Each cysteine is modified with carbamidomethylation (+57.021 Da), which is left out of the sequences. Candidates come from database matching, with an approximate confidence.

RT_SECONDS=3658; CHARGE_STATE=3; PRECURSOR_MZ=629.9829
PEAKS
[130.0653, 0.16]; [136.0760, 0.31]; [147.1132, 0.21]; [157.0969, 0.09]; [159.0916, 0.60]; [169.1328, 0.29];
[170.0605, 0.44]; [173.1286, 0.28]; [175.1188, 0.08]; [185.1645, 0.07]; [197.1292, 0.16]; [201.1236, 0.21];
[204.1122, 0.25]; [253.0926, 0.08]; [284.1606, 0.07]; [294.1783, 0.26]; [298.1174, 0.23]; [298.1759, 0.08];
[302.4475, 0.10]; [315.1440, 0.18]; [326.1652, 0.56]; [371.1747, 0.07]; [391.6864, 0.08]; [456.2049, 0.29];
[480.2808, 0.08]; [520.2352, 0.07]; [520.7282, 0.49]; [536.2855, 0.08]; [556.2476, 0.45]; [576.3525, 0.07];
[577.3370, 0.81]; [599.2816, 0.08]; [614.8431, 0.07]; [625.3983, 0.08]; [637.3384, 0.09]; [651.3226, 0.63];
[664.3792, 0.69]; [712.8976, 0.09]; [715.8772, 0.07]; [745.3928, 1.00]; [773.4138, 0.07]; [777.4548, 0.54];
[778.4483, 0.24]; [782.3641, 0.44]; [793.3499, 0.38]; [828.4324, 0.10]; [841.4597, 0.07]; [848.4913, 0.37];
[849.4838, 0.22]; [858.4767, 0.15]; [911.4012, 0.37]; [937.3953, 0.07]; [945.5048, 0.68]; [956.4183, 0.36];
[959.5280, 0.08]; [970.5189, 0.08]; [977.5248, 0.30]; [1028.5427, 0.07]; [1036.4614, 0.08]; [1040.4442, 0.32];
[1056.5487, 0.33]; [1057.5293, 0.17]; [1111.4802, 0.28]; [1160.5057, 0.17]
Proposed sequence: HRLEDMEQ(deam)ALSPSVFK 0.99
Chemical formula: C82H130N22O27S
Calculated mass: 1886.9196 Da
Error: +3.8 ppm
Matched intensity: 51%
Protein's organism: Homo sapiens
Neutral mass: 1886.927 Da
Order taken from the database: H1-E4
Peak assignments: y1+ = 147.1132, y2+ = 294.1783, y3++ = 197.1292, y4+ = 480.2808, y5+ = 577.3370, y6+ = 664.3792, y7+ = 777.4548, y8+ = 848.4913, y9+ = 977.5248, b4+ = 536.2855, b5+ = 651.3226, b5++ = 326.1652, b6+ = 782.3641, b6++ = 391.6864, b7+ = 911.4012, b7++ = 456.2049, b8+ = 1040.4442, b8++ = 520.7282, b9+ = 1111.4802, b9++ = 556.2476, y9-H2O+ = 959.5280, internal-LS-CO = 173.1286, internal-LS = 201.1236, internal-PSV = 284.1606, internal-LSP = 298.1759

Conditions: The sample analysed here came from Homo sapiens. Recorded for this sample: material: depleted plasma; treatment: adalimumab; clinical group: axial spondyloarthritis, non-responder. Proteins were cut into peptides with trypsin. These spectra were measured on Q Exactive HF.